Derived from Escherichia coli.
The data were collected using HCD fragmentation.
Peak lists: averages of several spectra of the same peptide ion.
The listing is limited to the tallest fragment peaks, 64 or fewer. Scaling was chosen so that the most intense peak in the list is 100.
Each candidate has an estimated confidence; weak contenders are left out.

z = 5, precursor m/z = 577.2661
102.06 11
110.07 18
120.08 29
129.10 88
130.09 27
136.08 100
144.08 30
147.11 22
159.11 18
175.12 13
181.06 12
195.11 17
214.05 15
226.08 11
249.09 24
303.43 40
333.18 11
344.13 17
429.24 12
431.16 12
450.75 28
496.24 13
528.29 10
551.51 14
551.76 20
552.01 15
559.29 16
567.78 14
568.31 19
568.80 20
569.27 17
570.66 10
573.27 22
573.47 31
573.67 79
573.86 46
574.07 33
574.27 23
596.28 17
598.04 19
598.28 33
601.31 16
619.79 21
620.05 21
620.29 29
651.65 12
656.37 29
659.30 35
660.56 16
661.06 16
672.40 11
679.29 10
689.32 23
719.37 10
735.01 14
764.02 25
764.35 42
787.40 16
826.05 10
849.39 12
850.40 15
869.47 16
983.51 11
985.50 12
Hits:
- QNYSVSHN(deam)GRWDYGTSELKYYGEK (0.80)
- QN(deam)YSVSHNGRWDYGTSELKYYGEK (0.05)
Protein match: Colicin I receptor (cirA, P17315); Residues: 275-298; Taxon: Escherichia coli
Fragment ions (first sequence): 102.06 (E immonium), 110.07 (H immonium), 129.10 (y1-H2O), 130.09 (y1-NH3), 136.08 (Y immonium), 147.11 (y1), 226.08 (b2-NH3), 333.18 (y3), 450.75 (y7++), 496.24 (y4), 568.31 (int(LKYY)), 573.67 (prec-H2O^5), 573.86 (prec-NH3^5), 574.07 (prec-NH3^5 M+1), 574.27 (b5-H2O), 659.30 (y5), 679.29 (b6), 719.37 (y12++), 764.35 (y19+++), 787.40 (y6)